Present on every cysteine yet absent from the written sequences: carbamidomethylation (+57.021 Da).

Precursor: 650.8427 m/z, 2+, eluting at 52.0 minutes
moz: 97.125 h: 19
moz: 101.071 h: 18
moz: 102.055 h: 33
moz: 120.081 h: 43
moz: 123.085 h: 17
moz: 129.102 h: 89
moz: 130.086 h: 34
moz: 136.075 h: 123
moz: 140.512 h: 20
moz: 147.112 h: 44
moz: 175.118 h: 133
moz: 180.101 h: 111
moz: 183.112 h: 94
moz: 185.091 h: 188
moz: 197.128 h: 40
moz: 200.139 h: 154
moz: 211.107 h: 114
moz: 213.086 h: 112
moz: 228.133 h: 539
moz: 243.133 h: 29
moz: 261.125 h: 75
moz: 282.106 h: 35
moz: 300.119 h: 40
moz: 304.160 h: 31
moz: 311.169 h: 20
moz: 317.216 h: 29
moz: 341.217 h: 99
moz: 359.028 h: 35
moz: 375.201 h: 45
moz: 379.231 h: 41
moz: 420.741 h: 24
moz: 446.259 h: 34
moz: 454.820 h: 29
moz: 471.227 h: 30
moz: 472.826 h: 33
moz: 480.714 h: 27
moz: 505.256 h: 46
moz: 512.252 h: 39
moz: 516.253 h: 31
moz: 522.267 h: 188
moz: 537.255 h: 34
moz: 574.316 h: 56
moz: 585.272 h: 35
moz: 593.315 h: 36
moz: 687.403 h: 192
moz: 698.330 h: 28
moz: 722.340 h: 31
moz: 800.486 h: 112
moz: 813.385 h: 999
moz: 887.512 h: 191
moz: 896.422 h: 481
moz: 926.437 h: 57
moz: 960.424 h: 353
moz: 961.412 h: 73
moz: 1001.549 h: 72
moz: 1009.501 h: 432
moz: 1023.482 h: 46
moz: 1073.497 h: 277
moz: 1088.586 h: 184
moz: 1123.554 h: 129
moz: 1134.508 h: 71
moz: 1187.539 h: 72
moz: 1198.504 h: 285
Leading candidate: DPSNSLLQEGLK - 99%
Modifications: none | Calculated monoisotopic mass: 1299.6670 Da | Explained intensity: 22% | From protein: Hsp70-Hsp90 organising protein (GSPATT00024144001, A0E7Z9) | Stretches of unproven order: G10-L11
Peak labels:
687.40	y6
887.51	y8
185.09	a2
1088.59	y10
800.49	y7
213.09	b2
129.10	y1-H2O
1001.55	y9
574.32	y5
1023.48	b10-H2O
147.11	y1
300.12	b3
593.32	y11 2+
282.11	b3-H2O
446.26	y4
130.09	y1-NH3
102.06	imm. E
317.22	y3
101.07	imm. Q
Likely interfering peptide: INLM[Oxidation]YQFAER, charge 2, m/z 650.82; its peaks: y1 175.12, b2 228.13, y2 304.16, b3 341.22, y4 522.27, y6 813.39, b7 926.44, y7 960.42, y8 1073.50, y9 1187.54

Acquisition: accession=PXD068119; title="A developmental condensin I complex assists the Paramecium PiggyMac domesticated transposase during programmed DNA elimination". The biological material was derived from Paramecium tetraurelia. The study asks how the Paramecium PiggyMac (Pgm) domesticated transposase and its PgmL partners are targeted during programmed DNA elimination. Proximity labelling proteomes of Pgm and PgmL4a revealed condensin I subunits, and immunoprecipitations of a developmental condensin tested its physical links to the cleavage machinery. Cleaved with trypsin. The measurements were made on timsTOF Pro 2.